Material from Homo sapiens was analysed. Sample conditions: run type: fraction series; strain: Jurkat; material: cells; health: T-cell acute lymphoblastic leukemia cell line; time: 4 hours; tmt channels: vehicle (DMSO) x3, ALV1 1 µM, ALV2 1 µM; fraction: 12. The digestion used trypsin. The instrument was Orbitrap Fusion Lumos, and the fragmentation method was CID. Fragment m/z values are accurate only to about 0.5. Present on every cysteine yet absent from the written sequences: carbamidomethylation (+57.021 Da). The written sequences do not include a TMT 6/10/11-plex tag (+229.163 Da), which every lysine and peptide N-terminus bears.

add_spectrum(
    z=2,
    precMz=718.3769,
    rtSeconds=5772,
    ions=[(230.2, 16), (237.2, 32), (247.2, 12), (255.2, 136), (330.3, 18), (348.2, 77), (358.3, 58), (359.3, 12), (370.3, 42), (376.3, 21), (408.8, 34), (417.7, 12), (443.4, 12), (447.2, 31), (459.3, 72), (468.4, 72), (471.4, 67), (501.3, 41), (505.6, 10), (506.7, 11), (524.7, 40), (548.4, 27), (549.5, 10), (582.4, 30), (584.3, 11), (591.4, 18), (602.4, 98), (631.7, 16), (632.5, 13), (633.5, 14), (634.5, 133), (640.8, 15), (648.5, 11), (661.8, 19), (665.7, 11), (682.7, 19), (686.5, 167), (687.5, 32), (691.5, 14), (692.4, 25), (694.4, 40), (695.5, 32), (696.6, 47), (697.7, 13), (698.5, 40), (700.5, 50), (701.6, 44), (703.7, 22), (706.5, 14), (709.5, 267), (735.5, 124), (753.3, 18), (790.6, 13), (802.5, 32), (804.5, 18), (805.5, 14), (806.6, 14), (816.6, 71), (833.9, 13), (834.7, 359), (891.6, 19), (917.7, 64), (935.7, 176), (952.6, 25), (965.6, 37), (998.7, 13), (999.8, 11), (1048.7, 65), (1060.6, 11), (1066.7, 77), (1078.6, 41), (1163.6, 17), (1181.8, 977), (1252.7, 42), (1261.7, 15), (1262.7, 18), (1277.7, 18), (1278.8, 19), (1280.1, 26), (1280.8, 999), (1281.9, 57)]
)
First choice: QLYTVTMDVH [0.99]
Elemental formula: C61[13C]4H103N14[15N]O19S
Precursor error: +0.9 ppm
Explained intensity: 72%
Bonds covered: 9 of 9
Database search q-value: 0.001
Protein match: RNA cytidine acetyltransferase (NAT10, Q9H0A0)
Protein positions: 159-168
Taxon: Homo sapiens
Specificity: one end was not made by the enzyme
Residues the ladder does not order: none
Annotated peaks:
* 255.2 = y2
* 370.3 = y3
* 501.3 = y4
* 602.4 = y5
* 802.5 = y7
* 965.6 = y8
* 1078.6 = y9
* 358.3 = b1
* 471.4 = b2
* 634.5 = b3
* 735.5 = b4
* 834.7 = b5
* 935.7 = b6
* 1066.7 = b7
* 1181.8 = b8
* 1280.8 = b9
* 237.2 = y2-H2O
* 816.6 = b5-H2O
* 917.7 = b6-H2O
* 1048.7 = b7-H2O
* 709.5 = parent-H2O²⁺
* 359.3 = b1 iso1
* 1281.9 = b9 iso1